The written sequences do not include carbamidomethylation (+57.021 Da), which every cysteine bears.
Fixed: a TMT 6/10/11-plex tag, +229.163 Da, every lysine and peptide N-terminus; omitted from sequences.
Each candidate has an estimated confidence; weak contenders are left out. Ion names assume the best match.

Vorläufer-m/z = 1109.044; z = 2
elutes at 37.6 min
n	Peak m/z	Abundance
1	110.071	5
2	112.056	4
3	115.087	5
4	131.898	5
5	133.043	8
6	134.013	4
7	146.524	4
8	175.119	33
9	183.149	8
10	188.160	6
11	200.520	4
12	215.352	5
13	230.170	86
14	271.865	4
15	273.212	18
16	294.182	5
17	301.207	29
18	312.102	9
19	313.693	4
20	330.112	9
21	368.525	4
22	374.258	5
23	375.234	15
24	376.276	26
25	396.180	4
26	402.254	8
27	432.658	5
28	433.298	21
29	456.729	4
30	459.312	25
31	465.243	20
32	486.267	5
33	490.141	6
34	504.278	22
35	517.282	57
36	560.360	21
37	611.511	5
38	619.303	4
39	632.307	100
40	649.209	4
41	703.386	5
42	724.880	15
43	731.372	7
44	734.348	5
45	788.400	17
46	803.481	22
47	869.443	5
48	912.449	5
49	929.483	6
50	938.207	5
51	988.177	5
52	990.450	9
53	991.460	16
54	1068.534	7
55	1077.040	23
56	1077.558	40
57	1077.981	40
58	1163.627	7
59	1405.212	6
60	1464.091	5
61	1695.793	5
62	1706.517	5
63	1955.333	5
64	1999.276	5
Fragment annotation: 376.276 y1; 301.207 b1; 402.254 b2; 517.282 b3; 632.307 b4; 731.372 b5; 788.400 b6; 990.450 b8; 459.312 y2-CH4SO; 560.360 y3-CH4SO; 803.481 y6-CH4SO; 1163.627 y9-CH4SO; 273.212 a1; 374.258 a2; 703.386 a5; 1077.040 parent-CH4SO++; 133.043 imm C(cam); 230.170 tag ion
Rank 1: ATN(deam)DVGSDTCVGSVTM(ox)K
Est. probability: 99%
Theoretical neutral mass: 2216.0706 Da; Explained intensity: 53%; Protein's organism: Mus musculus; Observed mass: 2216.073 Da

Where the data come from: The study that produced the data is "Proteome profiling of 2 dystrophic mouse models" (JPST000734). Sample origin: Mus musculus. The sample: strain: C57BL/6 background; material: tibialis anterior muscle; health: mixed: healthy and Duchenne muscular dystrophy models; time: 16 weeks of age; multiplexed genotypes: wild type, mdx, mdx52 (3 mice each); fraction: IEF fraction 08. Proteins were cut into peptides with trypsin. Mass spectrometer Q Exactive, fragmentation HCD.